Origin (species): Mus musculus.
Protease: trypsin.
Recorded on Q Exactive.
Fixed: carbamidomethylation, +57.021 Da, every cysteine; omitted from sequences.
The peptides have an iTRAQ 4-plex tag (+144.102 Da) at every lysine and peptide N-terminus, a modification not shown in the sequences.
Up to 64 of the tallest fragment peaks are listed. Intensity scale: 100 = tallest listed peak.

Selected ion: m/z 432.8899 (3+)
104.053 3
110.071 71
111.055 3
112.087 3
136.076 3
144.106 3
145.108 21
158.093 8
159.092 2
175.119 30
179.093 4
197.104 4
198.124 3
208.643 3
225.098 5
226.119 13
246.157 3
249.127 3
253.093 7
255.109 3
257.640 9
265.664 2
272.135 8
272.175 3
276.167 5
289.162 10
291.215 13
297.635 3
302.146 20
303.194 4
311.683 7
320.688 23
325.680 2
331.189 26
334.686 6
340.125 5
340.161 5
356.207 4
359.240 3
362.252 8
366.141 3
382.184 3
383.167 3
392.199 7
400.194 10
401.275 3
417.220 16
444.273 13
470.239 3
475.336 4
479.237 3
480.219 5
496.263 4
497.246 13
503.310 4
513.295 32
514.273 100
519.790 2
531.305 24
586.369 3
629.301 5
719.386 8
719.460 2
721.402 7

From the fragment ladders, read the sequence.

Precursor at m/z 432.8899 and 3+, hence neutral mass 1295.648 Da.

y series (read from the C-terminus; start 19.018, water plus a proton):
y1 175.119: +156.101 = R
y2 289.162: +114.043 = N
y3 417.220: +128.058 = Q
y4 514.273: +97.053 = P
y5 629.301: +115.028 = D
End of the y ladder to MH+: 667.35 = an unassigned stretch

The b-ion series, read from the N-terminus, with a start of 1.007 (one proton):
b1 331.189: +330.182 = W with the terminal +144.10
b2 444.273: +113.084 = L/I
b3 531.305: +87.032 = S

The complement of y 629.301 lies 137.06 from b 531.305: H

Assigned peptide WISHDPQNR, theoretical mass 1295.649 Da. The masses do not tell L from I, so that choice is not read from the ladders.

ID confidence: near certain, 99%
Interpreted peaks:
110.071  Imm-H
112.087  Imm-R-NH3
145.108  cleaved tag
158.093  y1-NH3
159.092  Imm-W
175.119  y1
197.104  SH-CO internal
198.124  PQ-CO internal
225.098  SH internal
226.119  PQ internal
249.127  y4-NH3++
253.093  HD internal
257.640  y4++
272.135  y2-NH3
289.162  y2
303.194  a1
325.680  b4-H2O++
331.189  b1
334.686  b4++
340.125  SHD internal
340.161  PQN internal
392.199  b5++
400.194  y3-NH3
417.220  y3
444.273  b2
496.263  y4-H2O
497.246  y4-NH3
503.310  a3
513.295  b3-H2O
514.273  y4
531.305  b3
629.301  y5